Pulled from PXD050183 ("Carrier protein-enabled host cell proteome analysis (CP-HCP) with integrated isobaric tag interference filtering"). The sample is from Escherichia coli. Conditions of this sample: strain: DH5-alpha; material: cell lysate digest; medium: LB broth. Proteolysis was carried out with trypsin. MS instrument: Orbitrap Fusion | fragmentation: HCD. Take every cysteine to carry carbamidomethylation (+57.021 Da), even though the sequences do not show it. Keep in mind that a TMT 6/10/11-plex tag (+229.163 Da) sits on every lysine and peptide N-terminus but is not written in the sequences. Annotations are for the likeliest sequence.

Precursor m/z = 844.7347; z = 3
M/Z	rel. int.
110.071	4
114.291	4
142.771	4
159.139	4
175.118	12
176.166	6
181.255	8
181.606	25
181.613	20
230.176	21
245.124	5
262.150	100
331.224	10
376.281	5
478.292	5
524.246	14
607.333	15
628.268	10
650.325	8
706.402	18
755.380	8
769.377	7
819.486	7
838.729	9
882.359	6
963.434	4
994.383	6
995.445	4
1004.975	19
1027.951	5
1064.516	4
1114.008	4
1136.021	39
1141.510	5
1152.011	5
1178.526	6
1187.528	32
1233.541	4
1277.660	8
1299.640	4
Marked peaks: 175.118 y1, 262.150 y2, 524.246 y4, 882.359 y8, 995.445 y9, 1233.541 y11, 963.434 y18²⁺, 1027.951 y19²⁺, 331.224 b1, 478.292 b2, 607.333 b3, 706.402 b4, 819.486 b5, 1299.640 b10, 769.377 b12²⁺, 1004.975 b17²⁺, 1136.021 b19²⁺, 245.124 y2-NH3, 838.729 precursor-H2O³⁺, 110.071 imm. H
Likeliest peptide: TFEVLATNGDTHLGGEDFDSR plus a sodium ion in place of a proton (+21.982 Da), site not determined
Est. probability: 0.90
Organism: Escherichia coli